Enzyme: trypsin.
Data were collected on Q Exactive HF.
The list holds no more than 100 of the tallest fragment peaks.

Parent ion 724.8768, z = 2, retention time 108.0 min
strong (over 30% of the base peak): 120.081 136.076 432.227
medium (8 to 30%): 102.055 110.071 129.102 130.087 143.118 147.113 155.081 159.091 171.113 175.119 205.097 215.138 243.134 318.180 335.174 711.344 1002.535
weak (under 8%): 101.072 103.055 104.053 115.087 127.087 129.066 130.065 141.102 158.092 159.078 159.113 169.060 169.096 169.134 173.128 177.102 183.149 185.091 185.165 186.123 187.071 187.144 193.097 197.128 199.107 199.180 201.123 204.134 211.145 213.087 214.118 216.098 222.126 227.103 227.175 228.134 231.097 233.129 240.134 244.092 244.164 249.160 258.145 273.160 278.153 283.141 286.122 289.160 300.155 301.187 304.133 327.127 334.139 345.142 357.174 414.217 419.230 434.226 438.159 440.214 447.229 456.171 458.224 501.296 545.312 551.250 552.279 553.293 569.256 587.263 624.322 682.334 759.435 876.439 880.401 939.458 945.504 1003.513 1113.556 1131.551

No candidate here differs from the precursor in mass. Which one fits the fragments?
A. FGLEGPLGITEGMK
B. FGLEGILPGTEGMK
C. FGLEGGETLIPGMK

C. The b and y ions that match come to 9 for A, 9 for B and 11 for C.

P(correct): 99%
Explained peaks: y1 147.113; y2 278.153; y3 335.174; y4 432.227; y5 545.312; y7 759.435; y9 945.504; y10 1002.535; b2 205.097; b3 318.180; b4 447.229; y1-H2O 129.102; y1-NH3 130.087; y4-H2O 414.217; y11-H2O 1113.556; a2 177.102; a4 419.230; int PG-CO 127.087; int GL-CO 143.118; int PG 155.081; int EG-CO 159.078; int EG-H2O 169.060; int GL 171.113; int IP-CO 183.149; int EG 187.071; int TL-CO 187.144; int TL-H2O 197.128; int LI-CO 199.180; int IP 211.145; int ET-H2O 213.087; int TL 215.138; int LI 227.175; int ET 231.097; int LE 243.134; int EGG 244.092; int PGM 286.122; int GLE 300.155; int GGET 345.142; int GLEG 357.174; imm(E) 102.055; imm(M) 104.053; imm(F) 120.081